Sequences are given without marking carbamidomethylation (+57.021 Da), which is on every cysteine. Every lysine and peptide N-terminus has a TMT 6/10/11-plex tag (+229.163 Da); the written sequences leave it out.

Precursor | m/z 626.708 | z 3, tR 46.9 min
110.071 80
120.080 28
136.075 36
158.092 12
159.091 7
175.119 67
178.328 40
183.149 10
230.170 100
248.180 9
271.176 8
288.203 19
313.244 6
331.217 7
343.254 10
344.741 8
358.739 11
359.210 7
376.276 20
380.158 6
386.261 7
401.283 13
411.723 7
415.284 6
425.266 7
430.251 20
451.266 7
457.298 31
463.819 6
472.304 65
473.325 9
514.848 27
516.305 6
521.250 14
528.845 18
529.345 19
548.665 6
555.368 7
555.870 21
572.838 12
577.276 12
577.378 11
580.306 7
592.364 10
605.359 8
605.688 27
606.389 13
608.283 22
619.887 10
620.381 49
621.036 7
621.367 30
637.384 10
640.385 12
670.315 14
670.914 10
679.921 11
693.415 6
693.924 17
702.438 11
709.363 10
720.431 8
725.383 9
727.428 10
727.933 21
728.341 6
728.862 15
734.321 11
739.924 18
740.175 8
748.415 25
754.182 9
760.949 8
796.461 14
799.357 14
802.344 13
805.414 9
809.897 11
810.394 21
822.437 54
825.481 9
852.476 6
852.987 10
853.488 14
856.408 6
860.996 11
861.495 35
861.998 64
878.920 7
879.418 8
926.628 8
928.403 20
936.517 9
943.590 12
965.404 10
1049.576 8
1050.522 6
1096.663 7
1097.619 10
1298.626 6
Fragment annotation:
175.12  y1
288.20  y2
425.27  y3
725.38  y5
822.44  y6
411.72  y6^2
1049.58  y8
359.21  b1
358.74  b2^2
415.28  b3^2
943.59  b4
472.30  b4^2
528.85  b5^2
577.38  b6^2
727.43  b8^2
158.09  y1-17
271.18  y2-17
805.41  y6-17
331.22  a1
621.04  precursor-17^3
110.07  imm H
159.09  imm W
230.17  cleaved tag
529.35  b5^2 iso1
Assignment: EKLNIPWNHIR (near certain, 99%)
Matched intensity: 34% | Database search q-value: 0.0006 | Protein: L-aminoadipate-semialdehyde dehydrogenase-phosphopantetheinyl transferase (AASDHPPT, Q9NRN7) | Residues: 73-83 | Species: Homo sapiens | Precursor neutral mass: 1877.102 Da

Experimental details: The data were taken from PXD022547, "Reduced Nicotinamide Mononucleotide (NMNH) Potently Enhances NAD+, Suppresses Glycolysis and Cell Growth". Taxonomy: Homo sapiens. Digestion protease: trypsin. Instrument: Orbitrap Fusion Lumos (fragmentation by HCD).